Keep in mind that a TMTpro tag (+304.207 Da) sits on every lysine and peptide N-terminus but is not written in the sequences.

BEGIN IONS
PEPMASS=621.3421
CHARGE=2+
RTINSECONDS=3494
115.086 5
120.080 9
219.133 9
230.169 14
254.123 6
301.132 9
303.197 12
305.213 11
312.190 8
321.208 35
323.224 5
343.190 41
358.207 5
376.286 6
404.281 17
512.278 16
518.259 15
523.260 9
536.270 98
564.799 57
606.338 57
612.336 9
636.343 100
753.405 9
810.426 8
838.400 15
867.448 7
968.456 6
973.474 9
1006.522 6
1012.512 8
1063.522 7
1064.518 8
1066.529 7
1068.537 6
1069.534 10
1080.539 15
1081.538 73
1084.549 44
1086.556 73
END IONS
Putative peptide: VSDFGGRSL [confident, 99%]
Modifications: only the fixed ones
Formula: C48[13C]7H89N13[15N]2O17
Calculated monoisotopic mass: 1240.6736 Da
Precursor error: -3.2 ppm
Explained intensity: 33%
Bonds covered: 6 of 8
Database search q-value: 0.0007
Source protein: Replication protein A 70 kDa DNA-binding subunit (RPA1, P27694)
Protein's organism: Homo sapiens
Measured neutral mass: 1240.670 Da
Termini: one end was not made by the enzyme
Fragment annotation: 219.133: y2 | 636.343: y6 | 838.400: y8 | 404.281: b1 | 606.338: b3 | 753.405: b4 | 810.426: b5 | 867.448: b6 | 512.278: b7++ | 358.207: y3-NH3 | 1006.522: b7-NH3 | 376.286: a1 | 612.336: precursor-H2O++ | 120.080: immonium F | 305.213: tag ion

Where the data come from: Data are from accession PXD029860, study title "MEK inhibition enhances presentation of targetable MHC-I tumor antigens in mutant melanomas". The sample originates from Homo sapiens. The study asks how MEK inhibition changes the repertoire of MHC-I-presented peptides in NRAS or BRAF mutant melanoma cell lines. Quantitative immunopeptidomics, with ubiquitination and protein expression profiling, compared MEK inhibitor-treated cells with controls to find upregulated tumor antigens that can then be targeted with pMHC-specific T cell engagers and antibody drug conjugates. Sample details: strain: SK-MEL-28; material: melanoma cells. The peptides come from proteins digested with trypsin. Which instrument and fragmentation? Orbitrap Exploris 480 and HCD.